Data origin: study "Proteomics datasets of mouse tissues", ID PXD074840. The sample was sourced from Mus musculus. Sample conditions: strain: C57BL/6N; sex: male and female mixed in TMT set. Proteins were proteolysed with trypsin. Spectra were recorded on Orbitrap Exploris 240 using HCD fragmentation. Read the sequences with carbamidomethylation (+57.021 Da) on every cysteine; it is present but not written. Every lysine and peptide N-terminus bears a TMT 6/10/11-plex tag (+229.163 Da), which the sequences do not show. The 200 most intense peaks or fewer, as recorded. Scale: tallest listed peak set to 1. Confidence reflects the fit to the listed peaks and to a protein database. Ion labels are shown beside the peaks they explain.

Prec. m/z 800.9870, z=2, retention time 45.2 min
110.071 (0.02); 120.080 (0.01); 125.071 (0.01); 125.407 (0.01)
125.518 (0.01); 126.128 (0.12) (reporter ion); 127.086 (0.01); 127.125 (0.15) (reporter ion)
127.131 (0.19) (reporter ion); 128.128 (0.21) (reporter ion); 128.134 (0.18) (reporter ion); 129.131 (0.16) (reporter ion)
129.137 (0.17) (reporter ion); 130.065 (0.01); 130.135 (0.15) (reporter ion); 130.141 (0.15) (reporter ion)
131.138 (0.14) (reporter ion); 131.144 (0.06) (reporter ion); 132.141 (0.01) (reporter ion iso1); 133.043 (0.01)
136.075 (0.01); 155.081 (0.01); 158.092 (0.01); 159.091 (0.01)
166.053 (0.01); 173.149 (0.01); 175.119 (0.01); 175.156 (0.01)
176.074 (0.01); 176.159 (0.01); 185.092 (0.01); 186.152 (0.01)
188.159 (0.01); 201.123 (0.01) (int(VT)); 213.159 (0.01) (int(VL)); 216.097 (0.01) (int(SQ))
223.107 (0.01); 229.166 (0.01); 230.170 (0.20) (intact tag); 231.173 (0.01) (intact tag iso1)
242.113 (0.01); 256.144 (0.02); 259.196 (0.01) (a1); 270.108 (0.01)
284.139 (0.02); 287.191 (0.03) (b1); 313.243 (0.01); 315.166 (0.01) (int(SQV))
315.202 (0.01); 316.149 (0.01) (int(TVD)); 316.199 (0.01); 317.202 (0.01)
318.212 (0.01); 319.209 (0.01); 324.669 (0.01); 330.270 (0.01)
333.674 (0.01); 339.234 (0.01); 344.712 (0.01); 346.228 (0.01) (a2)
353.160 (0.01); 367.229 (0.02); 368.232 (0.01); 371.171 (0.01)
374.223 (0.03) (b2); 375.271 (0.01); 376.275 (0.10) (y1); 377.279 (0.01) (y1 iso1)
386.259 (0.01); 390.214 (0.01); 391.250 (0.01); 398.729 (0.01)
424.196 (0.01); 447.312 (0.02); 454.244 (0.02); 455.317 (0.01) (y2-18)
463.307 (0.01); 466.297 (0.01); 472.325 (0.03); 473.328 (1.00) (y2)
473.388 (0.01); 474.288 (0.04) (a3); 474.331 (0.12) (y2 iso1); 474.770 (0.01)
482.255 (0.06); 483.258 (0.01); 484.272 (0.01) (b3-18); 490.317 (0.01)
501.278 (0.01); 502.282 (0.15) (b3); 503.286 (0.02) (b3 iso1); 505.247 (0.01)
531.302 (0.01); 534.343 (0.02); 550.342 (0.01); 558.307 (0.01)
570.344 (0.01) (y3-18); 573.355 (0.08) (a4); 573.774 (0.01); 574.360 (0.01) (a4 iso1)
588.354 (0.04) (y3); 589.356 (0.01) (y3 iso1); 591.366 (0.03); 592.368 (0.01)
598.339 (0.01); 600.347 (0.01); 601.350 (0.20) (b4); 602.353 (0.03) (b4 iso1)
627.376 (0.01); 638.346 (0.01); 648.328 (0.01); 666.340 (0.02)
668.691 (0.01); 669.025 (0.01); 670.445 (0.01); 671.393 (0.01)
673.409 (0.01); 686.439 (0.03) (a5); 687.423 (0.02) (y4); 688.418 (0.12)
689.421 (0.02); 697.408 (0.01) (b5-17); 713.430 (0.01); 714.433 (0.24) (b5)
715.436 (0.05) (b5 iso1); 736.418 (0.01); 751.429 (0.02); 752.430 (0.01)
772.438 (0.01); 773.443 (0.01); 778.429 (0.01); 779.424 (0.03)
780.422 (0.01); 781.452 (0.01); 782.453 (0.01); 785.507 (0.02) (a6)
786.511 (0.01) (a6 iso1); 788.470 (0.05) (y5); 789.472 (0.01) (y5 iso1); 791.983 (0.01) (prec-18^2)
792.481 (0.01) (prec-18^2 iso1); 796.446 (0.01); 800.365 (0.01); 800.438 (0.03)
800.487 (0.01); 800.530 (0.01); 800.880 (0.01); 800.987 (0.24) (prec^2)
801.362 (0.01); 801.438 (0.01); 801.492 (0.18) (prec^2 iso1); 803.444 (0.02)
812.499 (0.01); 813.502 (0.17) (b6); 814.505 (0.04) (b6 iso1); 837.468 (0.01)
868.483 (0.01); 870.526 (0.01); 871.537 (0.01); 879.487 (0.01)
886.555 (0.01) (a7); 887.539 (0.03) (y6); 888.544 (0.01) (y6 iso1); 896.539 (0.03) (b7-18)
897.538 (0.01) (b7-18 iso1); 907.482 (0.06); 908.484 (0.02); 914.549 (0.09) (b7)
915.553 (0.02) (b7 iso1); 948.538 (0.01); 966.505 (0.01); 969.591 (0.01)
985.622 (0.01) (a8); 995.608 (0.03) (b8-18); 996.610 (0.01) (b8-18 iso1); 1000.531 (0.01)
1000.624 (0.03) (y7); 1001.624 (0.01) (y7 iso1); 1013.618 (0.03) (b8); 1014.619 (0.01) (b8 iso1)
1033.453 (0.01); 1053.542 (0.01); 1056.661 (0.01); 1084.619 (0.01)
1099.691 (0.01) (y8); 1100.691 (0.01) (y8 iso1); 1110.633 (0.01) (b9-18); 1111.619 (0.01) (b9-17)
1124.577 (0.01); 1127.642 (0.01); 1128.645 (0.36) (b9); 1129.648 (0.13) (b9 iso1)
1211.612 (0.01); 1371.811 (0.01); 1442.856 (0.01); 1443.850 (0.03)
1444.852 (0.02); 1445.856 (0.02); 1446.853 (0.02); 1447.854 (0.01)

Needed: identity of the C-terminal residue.
Lysine, K.

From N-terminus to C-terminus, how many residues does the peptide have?
11 residues in total.

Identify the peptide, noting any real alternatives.
GSQVLVTVDPK
Probability correct: 99%
Likely co-fragmented peptide: HDPSLQPWSASYDPGSAK, 3+, precursor 801.08. Ions: y2 = 447.312; b2 = 482.255; y3 = 534.343; y4 = 591.366; b4 = 666.340; y5 = 688.418; b5 = 779.424; y6 = 803.444; b6 = 907.482; y7 = 966.505; y8 = 1053.542; y9 = 1124.577; y10 = 1211.612